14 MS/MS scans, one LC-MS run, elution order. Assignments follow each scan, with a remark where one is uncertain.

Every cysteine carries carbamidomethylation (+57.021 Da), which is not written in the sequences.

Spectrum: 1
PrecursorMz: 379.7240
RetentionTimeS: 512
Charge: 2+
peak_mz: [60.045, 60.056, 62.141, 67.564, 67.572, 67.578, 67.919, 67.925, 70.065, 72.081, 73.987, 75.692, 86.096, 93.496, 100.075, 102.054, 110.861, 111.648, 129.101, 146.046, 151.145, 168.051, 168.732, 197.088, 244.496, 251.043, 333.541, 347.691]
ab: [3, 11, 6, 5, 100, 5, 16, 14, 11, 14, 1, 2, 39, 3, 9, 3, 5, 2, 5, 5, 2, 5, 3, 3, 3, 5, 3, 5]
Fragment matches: no assignments
Best hit: unknown
Precursor neutral mass: 757.433 Da

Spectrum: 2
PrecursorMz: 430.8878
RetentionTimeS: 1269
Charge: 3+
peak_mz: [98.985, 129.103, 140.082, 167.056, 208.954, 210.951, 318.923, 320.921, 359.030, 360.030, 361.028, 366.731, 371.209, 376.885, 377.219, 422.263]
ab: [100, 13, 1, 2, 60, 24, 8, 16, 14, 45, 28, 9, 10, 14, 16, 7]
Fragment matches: no assignments
Best hit: unidentified
Precursor neutral mass: 1289.642 Da

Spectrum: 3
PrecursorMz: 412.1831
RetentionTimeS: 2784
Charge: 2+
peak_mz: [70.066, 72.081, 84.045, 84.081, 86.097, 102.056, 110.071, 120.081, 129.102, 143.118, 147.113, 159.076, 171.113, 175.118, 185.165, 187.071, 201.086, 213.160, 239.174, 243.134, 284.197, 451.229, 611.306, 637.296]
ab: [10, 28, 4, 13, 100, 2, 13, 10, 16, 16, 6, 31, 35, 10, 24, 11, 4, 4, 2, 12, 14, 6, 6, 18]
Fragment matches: 175.118 -> y_1 +R; 451.229 -> y_3 +FE; 637.296 -> y_5 +GE; 187.071 -> b_2 +DA; 159.076 -> a_2; 84.045 -> imm. E-H2O; 102.056 -> imm. E; 120.081 -> imm. F
Best hit: DAGEFER 35% or something unlisted 65%
Precursor neutral mass: 822.352 Da

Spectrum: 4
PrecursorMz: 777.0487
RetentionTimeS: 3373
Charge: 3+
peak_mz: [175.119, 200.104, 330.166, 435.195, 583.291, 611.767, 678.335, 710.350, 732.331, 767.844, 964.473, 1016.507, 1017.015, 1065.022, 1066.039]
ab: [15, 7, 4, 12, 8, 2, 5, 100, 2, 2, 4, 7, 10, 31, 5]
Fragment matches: no assignments
Best hit: none found
Precursor neutral mass: 2328.124 Da

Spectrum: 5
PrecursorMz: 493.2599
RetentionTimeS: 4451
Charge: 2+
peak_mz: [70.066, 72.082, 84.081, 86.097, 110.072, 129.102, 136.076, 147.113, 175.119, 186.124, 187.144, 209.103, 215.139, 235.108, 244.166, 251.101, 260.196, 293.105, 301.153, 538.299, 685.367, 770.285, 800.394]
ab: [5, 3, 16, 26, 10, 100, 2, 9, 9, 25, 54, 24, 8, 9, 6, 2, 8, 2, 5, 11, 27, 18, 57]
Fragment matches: 175.119 -> y_1 +R; 538.299 -> y_4 +SIY; 685.367 -> y_5 +F; 800.394 -> y_6 +D; 186.124 -> b_2 +GK; 301.153 -> b_3 +D; 84.081 -> imm. K-NH3; 86.097 -> imm. L/I; 136.076 -> imm. Y
Best hit: GKDFSIYR 85% or something unlisted 15%
Molecular formula: C45H68N12O13; Calculated mass: 984.5029 Da; Source protein: Bifunctional protein HldE (hldE, Q88D93); Protein's organism: Pseudomonas putida; Precursor neutral mass: 984.505 Da

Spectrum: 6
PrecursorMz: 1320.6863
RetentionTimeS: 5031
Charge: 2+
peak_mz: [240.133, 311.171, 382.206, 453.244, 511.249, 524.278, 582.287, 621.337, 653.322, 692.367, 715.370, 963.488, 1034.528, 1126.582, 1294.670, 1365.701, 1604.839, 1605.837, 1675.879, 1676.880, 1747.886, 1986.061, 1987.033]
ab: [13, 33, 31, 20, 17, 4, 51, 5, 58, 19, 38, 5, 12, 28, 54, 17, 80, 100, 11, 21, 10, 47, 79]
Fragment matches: no assignments
Best hit: none found
Precursor neutral mass: 2639.358 Da

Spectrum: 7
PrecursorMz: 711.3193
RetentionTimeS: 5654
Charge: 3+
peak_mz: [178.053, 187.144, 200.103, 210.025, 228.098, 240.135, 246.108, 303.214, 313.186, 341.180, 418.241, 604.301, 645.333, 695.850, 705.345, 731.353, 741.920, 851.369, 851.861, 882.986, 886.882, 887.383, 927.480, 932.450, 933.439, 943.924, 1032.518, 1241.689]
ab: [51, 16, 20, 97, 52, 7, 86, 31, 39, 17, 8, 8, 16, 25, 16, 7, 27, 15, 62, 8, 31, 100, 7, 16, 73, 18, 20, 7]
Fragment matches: no assignments
Best hit: unassigned
Precursor neutral mass: 2130.936 Da

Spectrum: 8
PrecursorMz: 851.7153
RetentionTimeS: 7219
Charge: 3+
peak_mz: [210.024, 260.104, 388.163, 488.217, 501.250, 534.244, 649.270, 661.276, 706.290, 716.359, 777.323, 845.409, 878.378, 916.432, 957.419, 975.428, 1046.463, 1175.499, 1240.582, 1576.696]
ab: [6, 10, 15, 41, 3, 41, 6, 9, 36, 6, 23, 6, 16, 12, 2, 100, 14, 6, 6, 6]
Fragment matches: no assignments
Best hit: none found
Precursor neutral mass: 2552.124 Da

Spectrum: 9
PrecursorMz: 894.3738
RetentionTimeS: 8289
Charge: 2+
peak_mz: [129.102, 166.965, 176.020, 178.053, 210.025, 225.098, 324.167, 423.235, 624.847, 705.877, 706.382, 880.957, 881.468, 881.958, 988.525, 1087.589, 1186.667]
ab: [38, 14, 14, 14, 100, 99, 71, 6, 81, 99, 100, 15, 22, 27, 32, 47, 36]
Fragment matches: no assignments
Best hit: unidentified
Precursor neutral mass: 1786.733 Da

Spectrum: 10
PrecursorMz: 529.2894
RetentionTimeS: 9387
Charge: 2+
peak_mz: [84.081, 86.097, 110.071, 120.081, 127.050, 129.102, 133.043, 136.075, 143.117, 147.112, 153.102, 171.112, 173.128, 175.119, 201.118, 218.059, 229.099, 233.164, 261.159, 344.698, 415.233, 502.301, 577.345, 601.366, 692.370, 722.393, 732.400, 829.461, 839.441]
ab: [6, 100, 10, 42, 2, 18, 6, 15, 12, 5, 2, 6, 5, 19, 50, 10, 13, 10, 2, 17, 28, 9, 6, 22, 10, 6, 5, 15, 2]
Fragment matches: 175.119 -> y_1 +R; 502.301 -> y_4 +LVD; 601.366 -> y_5 +V; 732.400 -> y_6 +M; 829.461 -> y_7 +P; 415.233 -> y_7²⁺; 229.099 -> int(PM); 86.097 -> imm. L/I
Best hit: DIPMVLVDR 95%
Molecular formula: C46H80N12O14S; Calculated mass: 1056.5638 Da; Source protein: HTH-type transcriptional regulator PtxS (ptxS, Q88HH7); Protein's organism: Pseudomonas putida; Precursor neutral mass: 1056.564 Da

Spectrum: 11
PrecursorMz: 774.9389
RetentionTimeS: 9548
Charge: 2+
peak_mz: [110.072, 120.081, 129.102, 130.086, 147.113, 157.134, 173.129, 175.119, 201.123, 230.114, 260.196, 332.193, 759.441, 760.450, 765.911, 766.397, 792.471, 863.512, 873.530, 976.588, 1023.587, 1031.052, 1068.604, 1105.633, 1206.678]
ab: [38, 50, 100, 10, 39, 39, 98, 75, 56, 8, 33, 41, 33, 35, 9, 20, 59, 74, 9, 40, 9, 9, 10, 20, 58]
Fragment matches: 175.119 -> y_1 +R; 792.471 -> y_7; 863.512 -> y_8 +A; 976.588 -> y_9 +L; 1105.633 -> y_10 +E; 1206.678 -> y_11 +T; 230.114 -> b_3 +AGT; 120.081 -> imm. F
Best hit: AGTITELAGFTALKR 99%
Molecular formula: C69H117N19O21; Calculated mass: 1547.8671 Da; Source protein: Sugar fermentation stimulation protein homolog (sfsA, Q88DX7); Protein's organism: Pseudomonas putida; Precursor neutral mass: 1547.863 Da

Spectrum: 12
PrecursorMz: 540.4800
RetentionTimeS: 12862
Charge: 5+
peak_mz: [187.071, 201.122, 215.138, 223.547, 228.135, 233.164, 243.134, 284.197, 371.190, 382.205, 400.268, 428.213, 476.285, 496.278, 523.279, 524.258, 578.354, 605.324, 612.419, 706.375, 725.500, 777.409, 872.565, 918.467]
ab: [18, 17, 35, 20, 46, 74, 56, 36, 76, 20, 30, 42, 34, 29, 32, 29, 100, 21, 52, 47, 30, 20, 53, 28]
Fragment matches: no assignments
Best hit: unassigned
Precursor neutral mass: 2697.364 Da

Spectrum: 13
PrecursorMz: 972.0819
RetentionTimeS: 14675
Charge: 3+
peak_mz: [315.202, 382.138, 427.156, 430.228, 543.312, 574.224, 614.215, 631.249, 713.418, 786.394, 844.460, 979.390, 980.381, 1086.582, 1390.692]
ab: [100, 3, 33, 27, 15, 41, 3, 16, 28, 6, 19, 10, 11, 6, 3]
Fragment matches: no assignments
Best hit: none found
Precursor neutral mass: 2913.224 Da

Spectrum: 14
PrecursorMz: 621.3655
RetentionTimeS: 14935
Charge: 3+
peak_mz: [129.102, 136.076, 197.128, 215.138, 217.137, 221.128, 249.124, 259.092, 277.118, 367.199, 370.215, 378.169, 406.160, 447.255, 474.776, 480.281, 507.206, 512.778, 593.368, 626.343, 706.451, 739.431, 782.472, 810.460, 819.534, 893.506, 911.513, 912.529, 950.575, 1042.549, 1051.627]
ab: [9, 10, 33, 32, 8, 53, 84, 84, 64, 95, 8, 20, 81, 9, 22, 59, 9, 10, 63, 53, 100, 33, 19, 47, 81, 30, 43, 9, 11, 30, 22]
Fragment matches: no assignments
Best hit: no reliable match
Precursor neutral mass: 1861.075 Da

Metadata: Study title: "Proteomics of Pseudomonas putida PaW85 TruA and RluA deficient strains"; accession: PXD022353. Sample species: Pseudomonas putida KT2440. Proteins were subjected to digestion with trypsin. Data were collected on LTQ Orbitrap XL.